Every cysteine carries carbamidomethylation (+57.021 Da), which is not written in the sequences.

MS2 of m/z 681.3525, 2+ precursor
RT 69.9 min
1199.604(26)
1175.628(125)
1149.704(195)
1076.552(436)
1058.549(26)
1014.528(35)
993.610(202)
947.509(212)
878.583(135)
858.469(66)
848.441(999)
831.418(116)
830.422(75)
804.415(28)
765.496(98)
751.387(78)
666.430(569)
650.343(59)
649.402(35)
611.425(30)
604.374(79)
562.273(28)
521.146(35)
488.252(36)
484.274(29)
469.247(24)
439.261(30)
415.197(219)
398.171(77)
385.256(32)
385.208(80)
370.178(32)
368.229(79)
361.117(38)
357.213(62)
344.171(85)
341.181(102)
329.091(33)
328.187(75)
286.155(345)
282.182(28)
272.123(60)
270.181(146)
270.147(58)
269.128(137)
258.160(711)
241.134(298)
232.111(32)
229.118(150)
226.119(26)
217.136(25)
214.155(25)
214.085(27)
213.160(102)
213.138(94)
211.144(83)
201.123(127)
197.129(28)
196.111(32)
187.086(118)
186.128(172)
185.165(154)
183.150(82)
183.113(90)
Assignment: WVEVPTAAFWR
ID confidence: 99%
Could also be: none
PTMs: none
Chemical formula: C67H92N16O15
Calculated monoisotopic mass: 1360.6928 Da
Precursor error: -1.7 ppm
Explained intensity: 51%
Bonds covered: 6 of 10
Protein's organism: Leishmania mexicana
Observed mass: 1360.690 Da
Fragment annotation: y7 = 848.441 | a2 = 258.160 | y9 = 1076.552 | b2 = 286.155 | b3 = 415.197 | y8 = 947.509 | int VE = 229.118 | int VE-CO = 201.123 | y10 = 1175.628 | y7-NH3 = 831.418 | int PTAA = 341.181 | y2-NH3 = 344.171 | y6 = 751.387 | int VEV = 328.187 | y5 = 650.343 | int PTA = 270.147 | int PTAAF = 488.252 | int VP = 197.129 | y4-NH3 = 562.273 | y9-H2O = 1058.549

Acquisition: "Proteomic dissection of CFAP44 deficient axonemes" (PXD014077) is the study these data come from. The sample was taken from Leishmania mexicana MHOM/GT/2001/U1103. Sample conditions: strain: MHOM/GT/2001/U1103 Cas9 T7; material: flagellar skeletons (axonemes) of promastigotes; genotype: parental (Cas9 T7); extract: detergent- and salt-insoluble flagellar skeleton fraction. Peptides were produced with trypsin as the protease. Precursors were fragmented using HCD; instrument: Q Exactive.